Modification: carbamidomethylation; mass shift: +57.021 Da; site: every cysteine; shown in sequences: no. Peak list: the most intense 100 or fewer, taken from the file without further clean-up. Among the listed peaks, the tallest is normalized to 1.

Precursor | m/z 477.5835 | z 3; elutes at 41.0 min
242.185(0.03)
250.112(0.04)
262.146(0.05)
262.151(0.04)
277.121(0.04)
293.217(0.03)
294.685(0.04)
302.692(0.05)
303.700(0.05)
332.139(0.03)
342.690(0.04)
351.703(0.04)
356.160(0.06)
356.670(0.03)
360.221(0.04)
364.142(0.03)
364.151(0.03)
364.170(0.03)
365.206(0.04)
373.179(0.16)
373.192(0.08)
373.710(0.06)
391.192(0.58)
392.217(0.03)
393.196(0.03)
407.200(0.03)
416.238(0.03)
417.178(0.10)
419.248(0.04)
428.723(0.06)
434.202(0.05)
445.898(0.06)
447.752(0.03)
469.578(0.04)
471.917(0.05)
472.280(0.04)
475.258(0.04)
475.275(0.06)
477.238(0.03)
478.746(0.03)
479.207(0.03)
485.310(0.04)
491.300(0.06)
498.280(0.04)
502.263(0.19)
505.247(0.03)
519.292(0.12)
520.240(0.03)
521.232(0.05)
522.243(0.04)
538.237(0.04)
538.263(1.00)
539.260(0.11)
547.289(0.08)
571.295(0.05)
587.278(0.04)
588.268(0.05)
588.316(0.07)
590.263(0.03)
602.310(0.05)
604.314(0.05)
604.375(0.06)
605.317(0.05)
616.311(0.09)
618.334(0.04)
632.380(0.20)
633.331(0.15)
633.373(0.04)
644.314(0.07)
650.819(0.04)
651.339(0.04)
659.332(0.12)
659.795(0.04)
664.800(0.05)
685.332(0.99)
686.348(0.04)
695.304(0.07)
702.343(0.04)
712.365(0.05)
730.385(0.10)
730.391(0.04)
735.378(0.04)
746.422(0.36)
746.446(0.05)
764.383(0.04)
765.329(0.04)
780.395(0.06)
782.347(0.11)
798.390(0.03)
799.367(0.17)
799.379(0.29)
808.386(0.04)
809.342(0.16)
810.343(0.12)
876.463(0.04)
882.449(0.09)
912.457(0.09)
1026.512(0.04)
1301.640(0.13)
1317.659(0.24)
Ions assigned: 262.151 [y2+ +SR], 391.192 [y3+ +E], 538.263 [y4+ +F], 685.332 [y5+ +F], 799.379 [y6+ +N], 912.457 [y7+ +I], 1026.512 [y8+ +N], 1317.659 [y10+ +KY], 659.332 [y10++], 242.185 [b2+ +IK], 519.292 [b4+ +YN], 632.380 [b5+ +I], 746.422 [b6+ +N], 373.710 [b6++], 373.179 [y3-H2O+], 521.232 [y4-NH3+], 782.347 [y6-NH3+], 505.247 [y8-NH3++], 650.819 [y10-NH3++], 502.263 [b4-NH3+], 365.206 [b6-NH3++], 876.463 [b7-NH3+], 491.300 [a4+], 471.917 [precursor-NH3+++], 364.151 [internal FES]
Sequences that fit: {"IKYNINFFESR": "very strong"}
Modifications: none
Bond coverage: 9 of 10
Stretches of unproven order: S10-R11

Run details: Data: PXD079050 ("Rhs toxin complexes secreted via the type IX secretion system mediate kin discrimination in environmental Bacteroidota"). The sample was obtained from Chryseobacterium nematophagum. Sample conditions: material: culture supernatant (secreted proteins); genotype: wild type; time: overnight culture; extract: TCA precipitation. Proteolysis was carried out with trypsin. Analysis was carried out on timsTOF HT.